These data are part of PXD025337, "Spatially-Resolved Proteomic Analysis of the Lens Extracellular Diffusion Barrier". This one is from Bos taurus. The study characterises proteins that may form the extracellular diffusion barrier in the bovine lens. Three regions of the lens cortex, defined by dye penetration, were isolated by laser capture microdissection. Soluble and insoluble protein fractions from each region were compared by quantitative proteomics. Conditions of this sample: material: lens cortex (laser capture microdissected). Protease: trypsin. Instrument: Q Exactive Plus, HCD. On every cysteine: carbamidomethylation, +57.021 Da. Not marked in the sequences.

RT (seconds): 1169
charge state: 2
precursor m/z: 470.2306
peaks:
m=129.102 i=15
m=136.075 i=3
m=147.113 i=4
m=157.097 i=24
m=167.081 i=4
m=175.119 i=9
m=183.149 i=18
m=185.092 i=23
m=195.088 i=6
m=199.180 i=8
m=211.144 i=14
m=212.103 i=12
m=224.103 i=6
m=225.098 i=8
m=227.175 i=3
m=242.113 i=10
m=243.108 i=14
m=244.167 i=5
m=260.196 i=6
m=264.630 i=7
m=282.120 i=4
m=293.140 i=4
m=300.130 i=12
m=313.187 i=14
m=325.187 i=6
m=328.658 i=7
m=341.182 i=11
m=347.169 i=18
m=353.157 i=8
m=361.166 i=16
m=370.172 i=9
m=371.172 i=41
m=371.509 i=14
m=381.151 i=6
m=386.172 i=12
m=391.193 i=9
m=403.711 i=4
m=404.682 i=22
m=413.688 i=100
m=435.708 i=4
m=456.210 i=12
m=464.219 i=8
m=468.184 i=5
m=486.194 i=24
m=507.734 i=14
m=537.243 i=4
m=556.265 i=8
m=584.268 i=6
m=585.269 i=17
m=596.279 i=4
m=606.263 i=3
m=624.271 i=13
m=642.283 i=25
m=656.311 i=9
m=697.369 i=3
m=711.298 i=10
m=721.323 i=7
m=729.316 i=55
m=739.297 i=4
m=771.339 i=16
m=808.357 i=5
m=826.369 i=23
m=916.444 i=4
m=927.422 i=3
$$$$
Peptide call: IPSGVDAGHS (prob. 0.99)
Modified residues: none | Molecular formula: C39H62N12O15 | Calculated mass: 938.4458 Da | Matched intensity: 60% | Protein: Alpha-crystallin A chain (CRYAA, P02470) | Protein's organism: Bos taurus | Termini: one end was not made by the enzyme
What each peak is: internal-GV-CO at 129.102 | internal-GV at 157.097 | internal-PS-H2O at 167.081 | a(2) at 183.149 | internal-PS at 185.092 | internal-GH at 195.088 | b(2) at 211.144 | internal-PSG-H2O at 224.103 | y(2)-H2O at 225.098 | internal-PSG at 242.113 | y(2) at 243.108 | y(3)-H2O at 282.120 | y(3) at 300.130 | internal-PSGV at 341.182 | y(4)-H2O at 353.157 | internal-DAGH at 381.151 | y(9)-H2O(2+) at 404.682 | y(9)(2+) at 413.688 | internal-PSGVD at 456.210 | y(5)-H2O at 468.184 | y(5) at 486.194 | y(6) at 585.269 | y(7)-H2O at 624.271 | y(7) at 642.283 | y(8) at 729.316 | y(9)-H2O at 808.357 | y(9) at 826.369